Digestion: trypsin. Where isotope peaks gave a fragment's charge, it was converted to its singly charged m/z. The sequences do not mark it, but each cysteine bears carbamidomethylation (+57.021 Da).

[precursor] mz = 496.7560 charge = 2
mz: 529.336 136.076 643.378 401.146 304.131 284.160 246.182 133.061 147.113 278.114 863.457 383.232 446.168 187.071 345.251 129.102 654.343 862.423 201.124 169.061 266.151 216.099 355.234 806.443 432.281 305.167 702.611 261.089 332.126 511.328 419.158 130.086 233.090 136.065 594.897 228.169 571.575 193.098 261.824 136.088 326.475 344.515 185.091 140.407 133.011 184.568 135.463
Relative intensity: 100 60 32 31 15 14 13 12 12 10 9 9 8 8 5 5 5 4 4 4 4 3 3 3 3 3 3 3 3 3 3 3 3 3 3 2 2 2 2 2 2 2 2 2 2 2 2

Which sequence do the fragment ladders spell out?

Converting the precursor at m/z 496.7560 (2+) to neutral mass gives 991.497 Da.

We read the y series from the C-terminus, starting from water plus a proton (19.018):
y1 147.113: +128.095 = K
y2 246.182: +99.069 = V
y3 345.251: +99.069 = V
y4 432.281: +87.030 = S
y5 529.336: +97.055 = P
y6 643.378: +114.042 = N
y7 806.443: +163.065 = Y
y8 863.457: +57.014 = G
MH+ exceeds the last y ion by 129.05, corresponding to E

Peptide match EGYNPSVVK; calc. mass 991.497 Da.

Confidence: high, 99%
Annotation: y5 529.336, immonium Y 136.076, y6 643.378, int(PSV) 284.160, y2 246.182, y1 147.113, int(YN) 278.114, y8 863.457, int(PSVV) 383.232, b4-H2O 446.168, b2 187.071, y3 345.251, y1-H2O 129.102, b2-H2O 169.061, int(PSV-H2O) 266.151, y7 806.443, y4 432.281, b3-H2O 332.126, y5-H2O 511.328, y1-NH3 130.086, y2-H2O 228.169, int(PS) 185.091